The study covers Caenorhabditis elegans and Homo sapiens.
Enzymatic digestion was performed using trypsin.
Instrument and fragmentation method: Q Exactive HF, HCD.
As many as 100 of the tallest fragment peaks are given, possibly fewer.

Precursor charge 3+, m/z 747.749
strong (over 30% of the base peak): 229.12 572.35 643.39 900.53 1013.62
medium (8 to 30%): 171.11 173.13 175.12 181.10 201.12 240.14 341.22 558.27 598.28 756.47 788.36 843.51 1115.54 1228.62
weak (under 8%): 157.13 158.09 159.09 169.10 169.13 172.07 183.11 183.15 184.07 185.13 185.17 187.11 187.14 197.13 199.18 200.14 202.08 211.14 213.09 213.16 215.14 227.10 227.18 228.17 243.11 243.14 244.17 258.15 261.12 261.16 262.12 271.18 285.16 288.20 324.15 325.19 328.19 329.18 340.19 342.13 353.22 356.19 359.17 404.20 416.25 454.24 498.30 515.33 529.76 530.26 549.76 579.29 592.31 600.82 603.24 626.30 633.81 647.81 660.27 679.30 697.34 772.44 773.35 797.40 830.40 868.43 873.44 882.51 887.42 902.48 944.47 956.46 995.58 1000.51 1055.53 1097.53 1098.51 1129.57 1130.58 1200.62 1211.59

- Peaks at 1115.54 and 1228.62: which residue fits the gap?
  A difference of 113.08 is observed; it matches leucine or isoleucine (L/I), residue mass 113.08.

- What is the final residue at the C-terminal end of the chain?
  Arginine [R].

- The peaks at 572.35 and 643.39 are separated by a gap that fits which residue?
  With a residue mass of 71.04, alanine (A) matches the gap of 71.04.

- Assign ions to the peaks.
  157.13: internal IA-CO, 158.09: y1-NH3+, 171.11: internal GL, 172.07: internal NG, 175.12: y1+, 185.13: internal IA, 199.18: internal LI-CO, 201.12: a2+, 213.09: internal PD, 227.18: internal LI, 228.17: internal VK, 229.12: b2+, 240.14: internal IGS-H2O, 243.11: internal AGN, 258.15: internal IGS, 262.12: internal FN, 271.18: y2-NH3+, 285.16: internal NGL, 288.20: y2+, 328.19: b3+, 329.18: internal GSIA, 341.22: internal NLI, 342.13: internal PDE, 356.19: internal IAGN, 498.30: y4-NH3+, 515.33: y4+, 529.76: b9++, 549.76: b10-NH3++, 558.27: b10++, 572.35: y5+, 603.24: internal PDEFN, 643.39: y6+, 660.27: internal PDEFNG, 756.47: y7+, 797.40: b7+, 843.51: y8+, 882.51: y9-H2O+, 900.53: y9+, 944.47: b8+, 1013.62: y10+, 1097.53: b10-H2O+, 1098.51: b10-NH3+, 1115.54: b10+, 1211.59: b11-NH3+, 1228.62: b11+

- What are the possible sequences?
  VEVKPDEFNGLIGSIAGNLIR (prob. 99%)

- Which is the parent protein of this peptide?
  Calpain clp-1 (clp-1, P34308, Caenorhabditis elegans), residues 12 to 32.

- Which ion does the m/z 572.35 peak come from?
  At m/z 572.35: y5+, corresponding to the last 5 residues (GNLIR), charge 1+.

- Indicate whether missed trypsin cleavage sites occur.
  There are none.

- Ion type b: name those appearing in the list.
  b2, b3, b7, b8, b9, b10 and b11.